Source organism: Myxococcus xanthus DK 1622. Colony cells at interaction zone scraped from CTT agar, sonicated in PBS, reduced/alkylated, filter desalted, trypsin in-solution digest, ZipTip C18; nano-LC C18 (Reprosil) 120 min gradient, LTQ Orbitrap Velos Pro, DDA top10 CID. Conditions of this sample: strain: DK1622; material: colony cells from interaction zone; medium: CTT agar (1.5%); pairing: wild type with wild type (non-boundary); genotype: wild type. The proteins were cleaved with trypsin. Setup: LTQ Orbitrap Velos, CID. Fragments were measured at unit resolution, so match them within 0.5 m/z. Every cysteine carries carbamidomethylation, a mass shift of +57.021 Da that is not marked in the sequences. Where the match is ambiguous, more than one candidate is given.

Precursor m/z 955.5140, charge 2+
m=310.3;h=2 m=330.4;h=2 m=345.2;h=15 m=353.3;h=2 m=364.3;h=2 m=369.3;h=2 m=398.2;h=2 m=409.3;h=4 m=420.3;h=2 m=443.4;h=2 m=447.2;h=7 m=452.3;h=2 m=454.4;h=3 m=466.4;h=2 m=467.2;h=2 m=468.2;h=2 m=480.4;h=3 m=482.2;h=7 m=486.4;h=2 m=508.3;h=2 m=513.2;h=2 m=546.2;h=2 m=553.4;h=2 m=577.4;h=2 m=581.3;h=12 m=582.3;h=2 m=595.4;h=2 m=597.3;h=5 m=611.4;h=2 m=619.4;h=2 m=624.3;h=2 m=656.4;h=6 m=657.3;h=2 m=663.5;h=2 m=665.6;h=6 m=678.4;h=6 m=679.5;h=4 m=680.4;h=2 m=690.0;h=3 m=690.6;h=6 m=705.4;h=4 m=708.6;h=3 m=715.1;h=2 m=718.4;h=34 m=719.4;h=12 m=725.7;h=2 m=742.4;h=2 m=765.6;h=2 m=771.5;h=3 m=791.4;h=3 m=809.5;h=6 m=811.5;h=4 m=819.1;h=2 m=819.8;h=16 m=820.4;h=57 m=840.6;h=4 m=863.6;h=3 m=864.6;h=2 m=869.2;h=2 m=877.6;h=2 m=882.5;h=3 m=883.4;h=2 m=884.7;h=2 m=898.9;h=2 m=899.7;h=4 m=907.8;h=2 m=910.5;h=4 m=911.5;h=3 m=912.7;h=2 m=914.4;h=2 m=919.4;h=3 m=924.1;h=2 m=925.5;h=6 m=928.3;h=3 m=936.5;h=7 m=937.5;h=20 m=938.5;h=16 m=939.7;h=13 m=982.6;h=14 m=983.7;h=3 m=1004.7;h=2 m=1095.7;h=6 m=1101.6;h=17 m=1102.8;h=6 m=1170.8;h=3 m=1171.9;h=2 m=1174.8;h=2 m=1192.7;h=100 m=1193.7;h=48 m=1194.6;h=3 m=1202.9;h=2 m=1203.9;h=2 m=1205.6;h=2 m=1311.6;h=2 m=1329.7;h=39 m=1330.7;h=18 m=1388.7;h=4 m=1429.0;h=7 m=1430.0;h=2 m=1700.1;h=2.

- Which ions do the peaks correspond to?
  y3-H2O (345.2) | b4 (369.3) | a5 (454.4) | b5 (482.2) | b6 (581.3) | b6 M+1 (582.3) | y12 2+ (665.6) | y6 (705.4) | b7 (718.4) | b7 M+1 (719.4) | y14 2+ (771.5) | y15 2+ (820.4) | b9-H2O (910.5) | b9-H2O M+1 (911.5) | y8 (925.5) | y9 (982.6) | y9 M+1 (983.7) | y10 (1095.7) | y11 (1192.7) | y11 M+1 (1193.7) | y12-H2O (1311.6) | y12 (1329.7) | y12 M+1 (1330.7)

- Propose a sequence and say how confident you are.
  VGDPIVHPLGGYTLQTSR [0.99]

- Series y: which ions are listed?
  y6, y8, y9, y10, y11, y12, y14 and y15.

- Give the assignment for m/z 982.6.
  The peak at m/z 982.6 comes from y9, that is, the last 9 residues (GGYTLQTSR), charge 1+.

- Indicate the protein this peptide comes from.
  Lipoprotein (MXAN_1981, Q1DAV7), residues 469 to 486.